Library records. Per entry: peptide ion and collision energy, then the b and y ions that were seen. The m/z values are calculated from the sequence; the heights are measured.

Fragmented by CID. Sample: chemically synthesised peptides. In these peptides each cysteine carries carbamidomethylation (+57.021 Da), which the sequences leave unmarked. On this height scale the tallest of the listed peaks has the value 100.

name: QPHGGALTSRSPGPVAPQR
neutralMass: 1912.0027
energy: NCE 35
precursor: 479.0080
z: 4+
mz_array: [175.119,200.619,226.119,236.137,239.114,274.632,303.178,331.174,334.198,355.537,362.709,364.856,381.698,397.207,400.230,411.235,416.214,418.230,420.199,425.214,448.565,454.751,455.925,471.267,498.611,503.265,505.267,517.618,532.802,537.618,548.258,563.304,570.336,576.318,580.304,595.307,623.818,626.841,661.342,667.389,683.383,721.879,724.410,747.413,757.397,762.389,775.924,821.463,908.495]
intensity_array: [1,25,2,15,1,1,4,14,17,1,2,1,9,1,100,2,4,37,1,2,10,4,10,56,1,1,34,1,8,2,4,5,14,44,1,1,37,82,8,1,4,29,1,1,13,1,1,1,1]
ann: ["y1","y3++","b2","y4++","b5++","b6++","y2","b7++","y6++","y10+++","y7++","b11+++","b8++","b12+++","y3","y8++","b13+++","y12+++","b4","b9++","b14+++","y9++","y13+++","y4","y15+++","b10++","b16+++","y16+++","y10++","b17+++","b6","y17+++","y5","y11++","b18+++","b12++","b13++","y12++","b7","y6","y13++","b15++","y7","y15++","b16++","b8","y16++","y8","y9"]

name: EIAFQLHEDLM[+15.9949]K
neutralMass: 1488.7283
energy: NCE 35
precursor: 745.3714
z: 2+
mz_array: [243.134,294.148,314.171,394.684,407.232,420.224,451.226,461.239,515.255,522.259,542.259,588.790,589.298,624.308,651.302,672.319,680.850,702.382,788.361,839.441,901.445,968.484,1029.503,1083.510,1176.572,1196.595,1247.609,1343.630,1360.693]
intensity_array: [3,9,6,1,27,1,2,4,5,25,2,61,61,100,36,4,22,12,77,27,53,23,32,39,21,15,15,22,2]
ann: ["b2","y2","b3","y6++","y3","b7++","y7++","b4","y8++","y4","b9++","y9++","b5","y10++","y5","b11++","y11++","b6","y6","b7","y7","b8","y8","b9","y9","b10","y10","b11","y11"]

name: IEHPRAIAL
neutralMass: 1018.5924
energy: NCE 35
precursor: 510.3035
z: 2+
mz_array: [203.139,239.126,243.134,272.184,316.223,317.177,320.711,352.696,380.193,387.260,389.240,409.238,444.756,453.761,477.246,543.361,633.347,640.414,704.384,777.473,817.468,888.505,906.516]
intensity_array: [3,1,5,1,1,1,1,1,32,1,100,19,43,11,1,2,1,58,1,18,7,4,1]
ann: ["y2","b4++","b2","y5++","y3","b5++","y6++","b6++","b3","y4","y7++","b7++","b8++","y8++","b4","y5","b5","y6","b6","y7","b7","b8","y8"]

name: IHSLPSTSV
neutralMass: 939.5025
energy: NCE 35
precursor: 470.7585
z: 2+
mz_array: [205.118,226.137,251.150,306.166,318.179,338.182,368.703,393.198,412.219,414.217,451.266,490.251,548.319,603.335,635.351,690.367,736.399,823.431,827.426]
intensity_array: [55,1,9,14,2,5,8,8,100,2,70,100,8,4,25,5,97,70,1]
ann: ["y2","b4++","b2","y3","b6++","b3","b7++","y4","b8++","y8++","b4","y5","b5","y6","b6","y7","b7","b8","y8"]

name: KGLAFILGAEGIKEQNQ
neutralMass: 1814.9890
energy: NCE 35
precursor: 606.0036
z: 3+
mz_array: [259.160,261.119,299.208,315.702,370.245,372.244,380.203,389.178,400.755,408.714,436.274,473.235,500.795,508.754,517.313,518.221,529.306,537.265,585.848,593.807,630.397,646.315,649.895,650.349,714.417,723.883,743.481,759.400,759.402,778.446,800.503,816.421,835.467,844.454,871.540,945.464,1000.583,1016.501,1057.604,1073.522,1170.688,1186.606,1427.826]
intensity_array: [1,11,1,1,2,4,2,2,4,7,10,5,38,2,4,7,32,4,27,2,13,39,12,12,15,1,10,10,10,100,15,18,100,4,10,4,7,1,11,1,5,1,1]
ann: ["b5++","y2","b3","b6++","b4","b7++","y6++","y3","b8++","y7++","b9++","y8++","b10++","y9++","b5","y4","b11++","y10++","b12++","y11++","b6","y5","b13++","y12++","b14++","y13++","b7","y6","y14++","b15++","b8","y7","b16++","y16++","b9","y8","b10","y9","b11","y10","b12","y11","b14"]

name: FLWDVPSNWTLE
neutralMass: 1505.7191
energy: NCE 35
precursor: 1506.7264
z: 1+
mz_array: [548.271,661.334,662.314,749.346,758.387,845.419,846.399,945.468,959.462,1060.495,1145.542,1246.574,1246.589,1359.658,1359.673]
intensity_array: [1,4,1,1,1,3,100,11,5,4,29,28,28,47,47]
ann: ["y4","b5","y5","y6","b6","b7","y7","y8","b8","y9","b9","y10","b10","y11","b11"]

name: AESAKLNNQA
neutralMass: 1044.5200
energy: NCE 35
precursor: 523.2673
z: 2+
mz_array: [201.087,218.114,244.129,288.119,332.156,359.156,414.714,423.227,446.199,478.743,487.251,487.749,559.283,600.335,687.378,714.378,758.416,828.421,845.448,956.480]
intensity_array: [25,5,1,5,10,4,11,34,9,100,13,13,10,9,11,17,7,26,45,1]
ann: ["b2","y2","b5++","b3","y3","b4","b8++","y8++","y4","b9++","b5","y9++","y5","b6","y6","b7","y7","b8","y8","b9"]

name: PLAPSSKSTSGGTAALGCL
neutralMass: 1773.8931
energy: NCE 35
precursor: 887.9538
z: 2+
mz_array: [282.181,292.133,349.154,379.234,435.240,462.238,466.266,507.267,533.275,553.298,586.301,604.312,611.808,655.324,657.338,681.393,705.360,713.880,742.391,747.367,762.381,768.425,782.885,819.403,822.406,839.427,869.473,906.435,956.505,1007.483,1013.526,1070.548,1094.515,1171.595,1222.610,1242.632,1309.642,1313.670,1396.674,1426.754,1483.775,1493.726,1564.764,1643.806,1677.848]
intensity_array: [11,7,6,1,1,14,3,1,11,3,2,7,1,3,9,9,18,13,5,100,3,5,47,11,22,3,39,5,13,4,7,5,8,13,4,26,4,35,2,18,12,41,5,1,1]
ann: ["b3","y2","y3","b4","b9++","y4","b5","b11++","y5","b6","b13++","y6","y13++","y14++","b15++","b7","y7","b16++","b17++","y16++","y8","b8","y17++","y9","b18++","y18++","b9","y10","b10","y11","b11","b12","y12","b13","y13","b14","y14","b15","y15","b16","b17","y16","y17","b18","y18"]

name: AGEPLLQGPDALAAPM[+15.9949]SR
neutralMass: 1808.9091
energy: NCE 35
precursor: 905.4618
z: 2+
mz_array: [258.108,262.151,355.161,409.186,468.245,474.234,506.239,522.761,551.271,577.276,581.329,615.301,648.313,671.843,709.388,728.385,761.397,766.409,776.911,832.435,841.433,863.462,947.461,978.489,1044.514,1049.526,1101.536,1162.610,1229.594,1233.647,1304.684,1342.678,1401.737,1455.762,1548.773,1552.815,1635.805]
intensity_array: [1,1,1,1,6,1,61,1,2,40,20,1,29,2,36,1,13,14,100,8,7,3,1,5,24,9,80,19,22,29,55,10,1,1,1,1,1]
ann: ["b3","y2","b4","y3","b5","y9++","y4","y10++","y11++","y5","b6","y12++","y6","y13++","b7","y14++","y7","b8","y15++","y8","y16++","b9","y9","b10","y10","b11","y11","b12","y12","b13","b14","y13","b15","y14","b16","y15","b17"]

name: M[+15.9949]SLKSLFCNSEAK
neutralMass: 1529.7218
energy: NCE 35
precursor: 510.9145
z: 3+
mz_array: [147.113,174.100,217.616,218.150,235.075,238.631,274.637,282.147,338.689,347.193,348.159,354.653,412.223,428.187,434.225,476.254,492.238,528.245,548.267,549.260,563.286,592.292,592.776,648.834,657.297,676.370,692.350,692.815,708.298,823.438,855.367,968.451,983.469,1055.483,1097.512,1184.544]
intensity_array: [3,1,4,44,13,1,3,2,12,6,16,39,25,64,22,15,69,29,65,29,7,39,39,75,25,46,59,59,100,17,23,2,2,2,1,1]
ann: ["y1","y3++","y4++","y2","b2","b4++","y5++","b5++","b6++","y3","b3","y6++","b7++","y7++","y4","b4","b8++","y9++","y5","b9++","b5","y10++","b10++","y11++","b11++","b6","y12++","b12++","y6","b7","y7","y8","b8","y9","b9","b10"]